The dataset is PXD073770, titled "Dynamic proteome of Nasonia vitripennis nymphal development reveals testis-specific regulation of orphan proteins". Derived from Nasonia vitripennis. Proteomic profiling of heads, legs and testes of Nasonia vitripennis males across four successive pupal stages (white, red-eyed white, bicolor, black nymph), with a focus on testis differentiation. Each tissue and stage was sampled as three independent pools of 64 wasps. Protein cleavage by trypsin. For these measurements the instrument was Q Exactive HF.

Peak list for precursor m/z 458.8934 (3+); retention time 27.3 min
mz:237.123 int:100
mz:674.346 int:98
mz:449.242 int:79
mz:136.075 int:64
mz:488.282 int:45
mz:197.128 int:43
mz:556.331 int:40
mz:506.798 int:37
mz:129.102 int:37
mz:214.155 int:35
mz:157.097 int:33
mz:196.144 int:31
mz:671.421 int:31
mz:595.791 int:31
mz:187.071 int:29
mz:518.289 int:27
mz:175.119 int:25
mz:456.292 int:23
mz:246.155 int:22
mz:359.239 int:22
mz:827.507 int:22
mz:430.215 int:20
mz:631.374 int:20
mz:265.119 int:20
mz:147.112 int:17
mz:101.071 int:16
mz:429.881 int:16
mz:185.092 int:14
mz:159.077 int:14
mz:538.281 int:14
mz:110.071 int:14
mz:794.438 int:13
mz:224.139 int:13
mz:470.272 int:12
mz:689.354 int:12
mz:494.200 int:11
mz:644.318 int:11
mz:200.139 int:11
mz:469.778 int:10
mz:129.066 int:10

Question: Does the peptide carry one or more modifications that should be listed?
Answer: No modification to report.

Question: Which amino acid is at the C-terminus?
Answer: K (lysine).

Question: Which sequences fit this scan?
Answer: SPDGSHYILNGSK
Match confidence: firm
Next best: none in contention

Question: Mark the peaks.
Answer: 110.071: imm(H); 129.102: y1-H2O; 136.075: imm(Y); 147.112: y1; 157.097: a2; 185.092: b2; 429.881: y12+++; 430.215: y12+++ M+1; 494.200: int PDGSH; 518.289: y5; 538.281: y10++; 595.791: y11++; 631.374: y6; 644.318: y12++; 794.438: y7
Probably co-isolated: TYVGQGVSKPLAR (3+), giving 175.119: y1; 246.155: y2; 265.119: b2; 359.239: y3; 456.292: y4; 671.421: y6; 827.507: y8